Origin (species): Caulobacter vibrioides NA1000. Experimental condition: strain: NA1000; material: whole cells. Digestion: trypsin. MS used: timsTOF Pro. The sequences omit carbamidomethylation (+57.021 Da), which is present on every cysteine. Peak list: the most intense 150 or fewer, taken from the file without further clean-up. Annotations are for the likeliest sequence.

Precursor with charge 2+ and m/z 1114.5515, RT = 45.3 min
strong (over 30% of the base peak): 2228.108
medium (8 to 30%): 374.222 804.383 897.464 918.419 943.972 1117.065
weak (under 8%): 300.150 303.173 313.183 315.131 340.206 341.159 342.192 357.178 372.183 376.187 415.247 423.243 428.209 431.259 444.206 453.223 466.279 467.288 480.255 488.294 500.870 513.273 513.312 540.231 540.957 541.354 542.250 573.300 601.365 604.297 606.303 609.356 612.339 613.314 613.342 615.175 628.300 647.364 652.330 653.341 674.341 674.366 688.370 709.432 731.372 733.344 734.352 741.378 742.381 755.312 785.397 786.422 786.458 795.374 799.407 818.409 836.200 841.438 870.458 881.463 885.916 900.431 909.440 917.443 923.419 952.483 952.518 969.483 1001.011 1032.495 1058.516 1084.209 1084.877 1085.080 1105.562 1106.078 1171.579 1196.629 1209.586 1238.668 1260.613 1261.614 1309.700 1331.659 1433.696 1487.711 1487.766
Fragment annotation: 303.173 y2, 374.222 y3, 604.297 y5, 733.344 y6, 804.383 y7, 1032.495 y9, 573.300 y10(2+), 1260.613 y11, 1331.659 y12, 1487.711 y14, 943.972 y18(2+), 612.339 b6, 741.378 b7, 897.464 b9, 1196.629 b12, 1309.700 b13, 1105.562 precursor-H2O(2+), 2228.108 precursor, 613.342 b6 M+1, 734.352 y6 M+1, 1261.614 y11 M+1
Top hit: LDLAQAEGVADLIDAETEAQR
Reliability: confident, 99%
Precursor error: -3.8 ppm
Explained intensity: 46%
Bonds covered: 13 of 20
Precursor neutral mass: 2227.088 Da
Residues the ladder does not order: L1-L3, A4-A6, G8-V9, T17-E18, Q20-R21